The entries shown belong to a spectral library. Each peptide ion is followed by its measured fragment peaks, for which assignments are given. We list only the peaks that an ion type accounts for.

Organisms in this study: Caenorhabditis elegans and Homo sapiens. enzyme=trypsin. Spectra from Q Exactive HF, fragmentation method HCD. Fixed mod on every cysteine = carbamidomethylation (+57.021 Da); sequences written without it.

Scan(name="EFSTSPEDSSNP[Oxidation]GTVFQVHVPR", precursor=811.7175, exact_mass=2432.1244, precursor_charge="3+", x=[171.077,175.119,201.123,219.149,227.103,247.144,249.124,259.108,272.124,272.172,277.118,342.130,346.141,371.239,508.300,607.361,626.843,630.234,735.419,882.498,941.455,981.545,1139.620,1252.681,1366.714], relInt=[40,37,22,21,19,24,81,25,22,89,27,27,36,34,48,24,39,17,24,61,56,25,19,100,17], ion=["P[Oxidation]G internal","y1","TV internal","VF-CO internal","PE internal","VF internal","a2","b2-H2O","P[Oxidation]GT internal","y2","b2","PED internal","b3-H2O","y3","y4","y5","y11++","PEDSSN internal","y6","y7","y17++","y8","y10","y11","y12"])
Estimated confidence: 0.90

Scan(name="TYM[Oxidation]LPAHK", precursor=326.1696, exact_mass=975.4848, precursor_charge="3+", x=[70.066,74.061,84.081,86.097,110.072,129.103,130.086,136.076,147.113,209.104,226.634,237.123,247.109,266.161,284.172,306.156,311.105,355.208,412.150,434.252,452.262,565.350], relInt=[29,95,33,68,59,26,17,100,27,23,6,58,18,18,40,20,16,18,7,9,53,18], ion=["immonium P","y1++","immonium K-NH3","immonium L/I","immonium H","y1-H2O","y1-NH3","immonium Y","y1","AH internal","y4++","a2","b2-H2O","y2-H2O","y2","PAH internal","YM[Oxidation] internal","y3","b3","y4-H2O","y4","y5"])
Estimated confidence: 0.99

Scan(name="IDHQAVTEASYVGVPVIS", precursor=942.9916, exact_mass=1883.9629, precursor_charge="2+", x=[136.076,169.134,185.165,197.129,201.124,213.160,219.134,254.150,310.213,366.180,415.255,494.235,517.749,565.274,599.280,664.341,747.380,765.384,876.418,894.435,965.471,1034.498,1052.500,1197.549,1215.565,1314.634,1371.656,1470.732], relInt=[24,56,5,100,5,6,26,4,31,4,47,10,6,16,7,27,4,5,5,9,15,13,16,14,5,9,16,11], ion=["immonium Y","VP-CO internal","VI-CO internal","VP internal","a2","VI internal","y2","GVP internal","PVI internal","b3","y4","b4","b10-H2O++","b5","b11-H2O++","b6","b7-H2O","b7","b8-H2O","b8","b9","b10-H2O","b10","b11-H2O","b11","b12","b13","b14"])
Estimated confidence: 0.99

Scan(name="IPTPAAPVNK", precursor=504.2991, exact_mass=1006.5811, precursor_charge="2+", x=[70.066,72.082,84.081,86.097,129.102,130.086,147.113,171.113,183.149,199.108,211.144,240.135,261.156,294.181,348.706,391.234,457.277,528.315,696.405], relInt=[47,36,18,100,42,14,33,29,41,30,95,10,31,17,60,52,32,14,35], ion=["immonium P","immonium V","immonium K-NH3","immonium L/I","y1-H2O","y1-NH3","y1","PT-CO internal","a2","PT internal","b2","PAA internal","y2","b3-H2O","y7++","b4-H2O","y4","y5","y7"])
Estimated confidence: 0.99

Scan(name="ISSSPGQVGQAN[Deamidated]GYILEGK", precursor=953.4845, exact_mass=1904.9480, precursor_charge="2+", x=[147.113,173.129,201.124,204.134,243.135,270.145,283.140,315.166,333.177,336.119,357.178,370.172,382.209,446.261,559.343,567.286,722.412,757.873,766.395,779.432,894.456,965.495,1150.574,1249.641,1434.715,1531.774], relInt=[16,17,37,66,9,17,95,32,42,10,14,14,37,68,22,9,11,18,74,56,56,48,100,53,12,35], ion=["y1","a2","b2","y2","LE internal","b3-H2O","PGQ internal","y3-H2O","y3","N[Deamidated]GY internal","b4-H2O","SPGQ internal","PGQV internal","y4","y5","PGQVGQ internal","y6","y15-NH3++","y15++","y7","y8","y9","y11","y12","y14","y15"])
Estimated confidence: 0.99